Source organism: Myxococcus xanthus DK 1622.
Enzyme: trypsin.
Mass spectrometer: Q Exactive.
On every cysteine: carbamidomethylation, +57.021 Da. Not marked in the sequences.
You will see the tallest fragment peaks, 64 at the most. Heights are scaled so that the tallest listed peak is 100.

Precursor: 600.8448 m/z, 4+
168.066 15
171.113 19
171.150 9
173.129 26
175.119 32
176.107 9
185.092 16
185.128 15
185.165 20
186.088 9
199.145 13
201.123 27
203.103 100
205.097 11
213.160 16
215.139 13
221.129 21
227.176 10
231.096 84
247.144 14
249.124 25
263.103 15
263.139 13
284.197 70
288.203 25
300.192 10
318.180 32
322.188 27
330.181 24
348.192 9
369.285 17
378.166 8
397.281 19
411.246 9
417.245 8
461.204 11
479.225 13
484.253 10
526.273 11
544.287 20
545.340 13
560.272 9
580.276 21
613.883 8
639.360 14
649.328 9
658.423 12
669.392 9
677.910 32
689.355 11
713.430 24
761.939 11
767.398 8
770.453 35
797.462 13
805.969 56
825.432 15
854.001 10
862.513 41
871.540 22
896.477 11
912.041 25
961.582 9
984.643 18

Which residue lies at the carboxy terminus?
R (arginine).

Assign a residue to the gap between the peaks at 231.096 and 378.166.
They sit 147.070 apart, and that matches phenylalanine (F) (residue mass 147.068).

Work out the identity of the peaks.
m/z 175.12: y1+ +R
m/z 288.20: y2+ +I
m/z 417.25: y3+ +E
m/z 545.34: y4+ +K
m/z 658.42: y5+ +I
m/z 871.54: y7+ +NV
m/z 613.88: y10++ +NKI
m/z 677.91: y12++ +GA
m/z 713.43: y13++ +A
m/z 770.45: y14++ +N
m/z 805.97: y15++ +A
m/z 862.51: y16++ +L
m/z 912.04: y17++ +V
m/z 961.58: y18++ +V
m/z 231.10: b2+ +TE
m/z 378.17: b3+ +F
m/z 669.39: y12-NH3++
m/z 761.94: y14-NH3++
m/z 797.46: y15-NH3++
m/z 854.00: y16-NH3++
m/z 461.20: b4-H2O+
m/z 560.27: b5-H2O+
m/z 203.10: a2+
m/z 171.15: internal-VV-CO
m/z 173.13: internal-TV-CO
m/z 185.13: internal-LA
m/z 185.17: internal-VL-CO
m/z 186.09: internal-AN
m/z 199.15: internal-VV
m/z 201.12: internal-TV
m/z 213.16: internal-VL
m/z 221.13: internal-FT-CO
m/z 249.12: internal-FT
m/z 284.20: internal-VLA
m/z 300.19: internal-TVV
m/z 330.18: internal-FTV-H2O
m/z 348.19: internal-FTV

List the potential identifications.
{"TEFTVVLANAGANKINVIKEIR": "confident"}